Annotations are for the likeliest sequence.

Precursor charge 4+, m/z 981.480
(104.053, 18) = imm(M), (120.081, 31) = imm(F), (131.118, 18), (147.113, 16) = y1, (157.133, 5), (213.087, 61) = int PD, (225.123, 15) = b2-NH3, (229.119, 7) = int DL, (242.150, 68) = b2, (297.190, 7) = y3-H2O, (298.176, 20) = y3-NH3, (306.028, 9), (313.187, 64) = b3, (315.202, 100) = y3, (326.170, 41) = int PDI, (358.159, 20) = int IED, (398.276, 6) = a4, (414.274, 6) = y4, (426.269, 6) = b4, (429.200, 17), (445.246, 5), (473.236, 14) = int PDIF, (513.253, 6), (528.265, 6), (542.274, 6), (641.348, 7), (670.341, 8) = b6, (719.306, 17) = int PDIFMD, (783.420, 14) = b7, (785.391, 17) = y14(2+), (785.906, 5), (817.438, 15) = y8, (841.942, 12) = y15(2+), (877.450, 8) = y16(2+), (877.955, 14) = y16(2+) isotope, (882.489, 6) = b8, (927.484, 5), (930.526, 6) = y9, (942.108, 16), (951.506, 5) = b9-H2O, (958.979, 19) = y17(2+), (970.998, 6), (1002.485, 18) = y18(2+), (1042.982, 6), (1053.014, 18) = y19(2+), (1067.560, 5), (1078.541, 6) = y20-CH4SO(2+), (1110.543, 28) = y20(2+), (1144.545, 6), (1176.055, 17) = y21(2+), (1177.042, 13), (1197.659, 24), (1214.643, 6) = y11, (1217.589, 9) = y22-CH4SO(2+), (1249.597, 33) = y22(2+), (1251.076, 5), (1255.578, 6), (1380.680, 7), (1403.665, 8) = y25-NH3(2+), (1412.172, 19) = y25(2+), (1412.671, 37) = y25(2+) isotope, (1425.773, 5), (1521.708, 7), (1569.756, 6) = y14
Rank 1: LQAIEDLVSMPDIFMDTSYAIAM[+15.9949]HFHLSTSQVPAK [99%]
Mods: oxidation on M23; Explained intensity: 81%; Bond coverage: 22 of 34; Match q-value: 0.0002; Source protein: Carnitine O-acetyltransferase (CRAT, P43155); Position in protein: 525-559; Species: Homo sapiens; Observed mass: 3921.891 Da; Order not shown by the fragments: L1-Q2, E5-D6, S9-M10, P11-I13, A22-H24, F25-H26, S28-Q31, P33-A34

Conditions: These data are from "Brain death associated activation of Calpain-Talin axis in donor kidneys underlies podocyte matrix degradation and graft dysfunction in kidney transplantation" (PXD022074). Origin (species): Homo sapiens. The sample: run type: fraction series; material: kidney cortex biopsy, pooled; fraction: gel slice 11. For digestion, trypsin was used. Measured on Q Exactive HF.